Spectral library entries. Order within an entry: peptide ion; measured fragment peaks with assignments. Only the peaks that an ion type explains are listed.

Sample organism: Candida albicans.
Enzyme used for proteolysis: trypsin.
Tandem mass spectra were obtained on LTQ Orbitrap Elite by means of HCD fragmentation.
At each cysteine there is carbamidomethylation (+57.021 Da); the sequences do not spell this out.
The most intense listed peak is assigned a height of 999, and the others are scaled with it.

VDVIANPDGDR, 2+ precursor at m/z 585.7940
• (175.120, 630) y1+
• (185.166, 246) internal-VI-CO
• (187.109, 256) a2+
• (213.161, 117) internal-VI
• (215.104, 705) b2+
• (314.173, 547) b3+
• (347.169, 592) y3+
• (542.223, 104) y5-NH3+
• (559.253, 528) y5+
• (673.294, 383) y6+
• (744.331, 999) y7+
• (857.416, 496) y8+
• (956.486, 150) y9+
• (1071.511, 115) y10+
Conf.: secure, 99%

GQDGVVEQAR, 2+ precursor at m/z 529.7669
• (112.088, 70) imm. R-NH3
• (158.094, 96) a2+
• (169.062, 436) b2-NH3+
• (175.120, 353) y1+
• (186.089, 336) b2+
• (246.157, 73) y2+
• (272.125, 67) internal-DGV
• (284.089, 83) b3-NH3+
• (374.217, 163) y3+
• (503.261, 338) y4+
• (602.328, 540) y5+
• (701.402, 130) y6+
• (758.423, 271) y7+
• (856.427, 96) y8-NH3+
• (873.448, 999) y8+
Conf.: secure, 99%

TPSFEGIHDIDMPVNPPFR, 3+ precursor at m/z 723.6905
• (104.054, 158) imm. M
• (110.072, 510) imm. H
• (120.082, 128) imm. F
• (169.135, 270) internal-PV-CO
• (171.114, 478) a2+
• (175.120, 155) y1+
• (185.093, 138) internal-PS
• (197.130, 146) internal-PV
• (199.109, 376) b2+
• (253.095, 153) internal-HD
• (258.652, 100) y4++
• (311.174, 133) internal-PVN
• (413.736, 135) y7++
• (419.244, 161) y3+
• (481.207, 155) internal-HDID
• (492.727, 184) b9++
• (499.271, 221) y4-NH3+
• (516.297, 846) y4+
• (606.784, 368) b11++
• (630.340, 598) y5+
• (719.355, 123) y12++
• (729.409, 233) y6+
• (826.462, 999) y7+
• (957.503, 347) y8+
• (985.981, 97) y17++
• (986.484, 145) y17++ isotope
• (1072.531, 329) y9+
• (1185.613, 137) y10+
• (1212.559, 123) b11+
• (1300.645, 180) y11+
• (1343.600, 93) b12+
Conf.: secure, 99%

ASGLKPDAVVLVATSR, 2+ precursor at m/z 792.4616
• (141.067, 28) b2-H2O+
• (159.077, 31) b2+
• (175.120, 111) y1+
• (198.088, 236) b3-H2O+
• (216.099, 226) b3+
• (242.187, 71) internal-LK
• (284.126, 41) internal-PDA
• (301.188, 318) a4+
• (329.184, 151) b4+
• (383.195, 41) internal-PDAV
• (434.239, 42) y4+
• (595.348, 27) internal-PDAVVL
• (628.376, 92) y12++
• (646.393, 42) y6+
• (745.463, 53) y7+
• (783.459, 26) p-H2O++
• (844.527, 44) y8+
• (915.569, 103) y9+
• (1030.599, 45) y10+
• (1127.649, 999) y11+
• (1255.745, 60) y12+
Conf.: secure, 99%

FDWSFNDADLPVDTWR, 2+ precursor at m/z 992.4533
• (120.082, 462) imm. F
• (159.093, 999) imm. W
• (169.135, 143) internal-PV-CO
• (175.120, 190) y1+
• (197.130, 264) internal-PV
• (235.109, 118) a2+
• (263.104, 151) b2+
• (274.120, 110) internal-WS
• (302.117, 74) internal-DW
• (310.215, 114) internal-LPV
• (361.200, 85) y2+
• (449.186, 82) b3+
• (462.249, 349) y3+
• (518.206, 118) b4-H2O+
• (536.218, 85) b4+
• (577.279, 93) y4+
• (773.399, 715) y6+
• (886.484, 455) y7+
• (1001.512, 188) y8+
• (1072.549, 234) y9+
• (1187.578, 142) y10+
• (1301.623, 228) y11+
• (1448.693, 121) y12+
• (1449.690, 126) y12+ isotope
• (1535.729, 149) y13+
Conf.: secure, 99%